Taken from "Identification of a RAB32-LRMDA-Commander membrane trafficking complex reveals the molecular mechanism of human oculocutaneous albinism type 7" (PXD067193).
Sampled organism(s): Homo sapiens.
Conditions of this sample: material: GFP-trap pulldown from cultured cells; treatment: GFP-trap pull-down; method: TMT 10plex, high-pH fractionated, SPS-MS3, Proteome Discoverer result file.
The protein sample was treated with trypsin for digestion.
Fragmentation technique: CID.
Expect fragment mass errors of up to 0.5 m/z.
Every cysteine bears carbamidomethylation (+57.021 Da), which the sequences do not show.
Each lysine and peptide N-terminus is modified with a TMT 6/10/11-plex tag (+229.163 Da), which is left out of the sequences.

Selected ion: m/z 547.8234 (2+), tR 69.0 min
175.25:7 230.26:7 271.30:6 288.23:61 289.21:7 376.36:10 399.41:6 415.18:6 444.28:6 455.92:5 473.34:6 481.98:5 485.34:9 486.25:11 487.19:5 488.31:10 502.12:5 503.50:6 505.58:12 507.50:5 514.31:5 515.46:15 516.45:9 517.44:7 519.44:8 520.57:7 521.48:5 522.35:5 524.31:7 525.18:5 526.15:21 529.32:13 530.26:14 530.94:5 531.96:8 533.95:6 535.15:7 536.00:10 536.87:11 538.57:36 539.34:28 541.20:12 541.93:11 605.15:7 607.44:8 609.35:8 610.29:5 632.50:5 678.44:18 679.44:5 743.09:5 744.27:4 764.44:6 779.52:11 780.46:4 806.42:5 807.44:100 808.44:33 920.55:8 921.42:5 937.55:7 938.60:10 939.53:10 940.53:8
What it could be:
#1 TLYAELR (confidence 95%)
Molecular formula: C47[13C]4H84N11[15N]O14 | Calculated mass: 1093.6334 Da | Cleavages seen: 6 of 6 | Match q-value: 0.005 | Precursor neutral mass: 1093.632 Da
Identified fragments: y1 = 175.25 | y2 = 288.23 | b2 = 444.28 | y4 = 488.31 | p-H2O++ = 538.57 | b3 = 607.44 | b4 = 678.44 | b4 13C = 679.44 | y6 = 764.44 | a5 = 779.52 | b5 = 807.44 | b5 13C = 808.44 | b6 = 920.55 | b6 13C = 921.42